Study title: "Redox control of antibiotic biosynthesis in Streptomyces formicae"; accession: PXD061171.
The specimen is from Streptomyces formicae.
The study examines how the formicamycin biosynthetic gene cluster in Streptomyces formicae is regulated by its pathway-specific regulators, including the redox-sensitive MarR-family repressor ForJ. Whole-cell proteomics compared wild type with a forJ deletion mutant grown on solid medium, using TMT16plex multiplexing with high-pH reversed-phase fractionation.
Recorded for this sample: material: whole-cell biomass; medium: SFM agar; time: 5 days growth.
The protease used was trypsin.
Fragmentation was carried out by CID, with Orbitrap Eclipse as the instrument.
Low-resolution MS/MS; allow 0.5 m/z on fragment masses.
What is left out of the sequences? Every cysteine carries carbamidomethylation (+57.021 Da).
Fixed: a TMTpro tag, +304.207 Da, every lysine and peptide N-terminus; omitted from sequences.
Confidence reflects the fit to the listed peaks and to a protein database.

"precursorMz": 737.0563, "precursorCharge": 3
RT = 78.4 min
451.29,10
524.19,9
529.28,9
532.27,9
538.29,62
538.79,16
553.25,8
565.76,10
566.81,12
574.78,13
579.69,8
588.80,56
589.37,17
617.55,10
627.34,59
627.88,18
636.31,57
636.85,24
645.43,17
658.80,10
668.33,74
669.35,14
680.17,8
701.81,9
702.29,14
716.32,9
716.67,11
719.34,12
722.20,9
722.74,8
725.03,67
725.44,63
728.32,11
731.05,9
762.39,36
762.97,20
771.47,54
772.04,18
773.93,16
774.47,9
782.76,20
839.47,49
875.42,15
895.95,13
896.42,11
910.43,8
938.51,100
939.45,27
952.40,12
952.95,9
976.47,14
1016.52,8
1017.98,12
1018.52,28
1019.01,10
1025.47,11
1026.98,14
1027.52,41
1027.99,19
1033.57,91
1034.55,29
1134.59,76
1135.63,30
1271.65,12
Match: FTN[Deamidated]GGGVHTGTTEILLMR, high, 98%
Formula: C90[13C]7H158N24[15N]2O30S
Monoisotopic mass: 2208.1533 Da
Error: -2.8 ppm
Explained intensity: 65%
Cleavages seen: 12 of 17
Protein: cAMP-binding proteins-catabolite gene activator and regulatory subunit of cAMP-dependent protein kinase (KY5_2744, A0A291Q809)
Location: 375-392
Precursor neutral mass: 2208.147 Da
Peak labels: 532.27: y4, 645.43: y5 +I, 774.47: y6 +E, 875.42: y7 +T, 976.47: y8 +T, 1033.57: y9 +G, 1134.59: y10 +T, 1271.65: y11 +H, 636.31: y11²⁺, 771.47: y15²⁺, 668.33: b3 +FTN[Deamidated], 725.44: b4 +G, 938.51: b7 +GGV, 538.29: b8²⁺ +H, 588.80: b9²⁺ +T, 617.55: b10²⁺ +G, 895.95: b15²⁺, 1018.52: b17²⁺ +LM, 1016.52: y9-NH3, 579.69: b9-H2O²⁺, 658.80: b11-H2O²⁺, 773.93: b13-H2O²⁺, 553.25: b2 or y16³⁺, 627.34: y5-H2O or y11-H2O²⁺, 839.47: b6 or b14²⁺, 669.35: b3 isotope, 939.45: b7 isotope, 1034.55: y9 isotope, 1135.63: y10 isotope